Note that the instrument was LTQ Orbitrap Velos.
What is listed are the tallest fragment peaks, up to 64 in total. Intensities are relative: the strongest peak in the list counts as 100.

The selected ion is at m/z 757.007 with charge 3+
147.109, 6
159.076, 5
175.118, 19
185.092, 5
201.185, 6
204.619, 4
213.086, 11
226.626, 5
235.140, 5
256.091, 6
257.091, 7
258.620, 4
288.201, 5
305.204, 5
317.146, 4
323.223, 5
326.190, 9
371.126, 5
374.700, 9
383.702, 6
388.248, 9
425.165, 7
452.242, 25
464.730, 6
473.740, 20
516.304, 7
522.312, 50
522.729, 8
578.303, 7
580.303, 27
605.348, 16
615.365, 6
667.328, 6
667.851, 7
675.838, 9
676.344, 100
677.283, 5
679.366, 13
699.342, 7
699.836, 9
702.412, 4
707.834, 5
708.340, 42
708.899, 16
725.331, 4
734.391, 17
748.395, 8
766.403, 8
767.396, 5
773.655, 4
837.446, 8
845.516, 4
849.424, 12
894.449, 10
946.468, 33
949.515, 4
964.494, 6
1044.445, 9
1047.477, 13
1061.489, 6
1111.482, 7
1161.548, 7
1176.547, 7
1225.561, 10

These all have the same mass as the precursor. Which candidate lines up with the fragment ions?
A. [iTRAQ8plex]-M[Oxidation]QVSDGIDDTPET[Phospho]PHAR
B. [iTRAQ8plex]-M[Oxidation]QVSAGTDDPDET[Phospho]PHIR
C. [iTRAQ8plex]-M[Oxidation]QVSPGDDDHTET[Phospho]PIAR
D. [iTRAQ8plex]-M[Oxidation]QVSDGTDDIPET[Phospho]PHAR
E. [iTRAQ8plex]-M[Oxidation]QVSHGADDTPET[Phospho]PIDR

Which one? B, [iTRAQ8plex]-M[Oxidation]QVSAGTDDPDET[Phospho]PHIR. Compare the matched b and y ions: 5 for A, 12 for B, 5 for C, 5 for D and 5 for E.

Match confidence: 0.99
Fragment annotation: [(522.312, "y4"), (946.468, "y8-H3PO4"), (580.303, "b2"), (452.242, "b1"), (473.740, "y8-H3PO4(2+)"), (175.118, "y1"), (734.391, "y6-H3PO4"), (605.348, "y5-H3PO4"), (679.366, "b3"), (849.424, "y7-H3PO4"), (213.086, "int(DP)"), (1225.561, "b9"), (894.449, "b6"), (1044.445, "y8"), (766.403, "b4"), (748.395, "b4-H2O"), (522.729, "y8(2+)"), (837.446, "b5"), (516.304, "b2-CH4SO"), (1161.548, "b9-CH4SO"), (1061.489, "y9-H3PO4"), (615.365, "b3-CH4SO"), (159.076, "int(SA)"), (185.092, "int(DP-CO)"), (288.201, "y2"), (767.396, "b4 13C"), (317.146, "int(SAGT)"), (702.412, "b4-CH4SO"), (204.619, "y3-NH3(2+)")]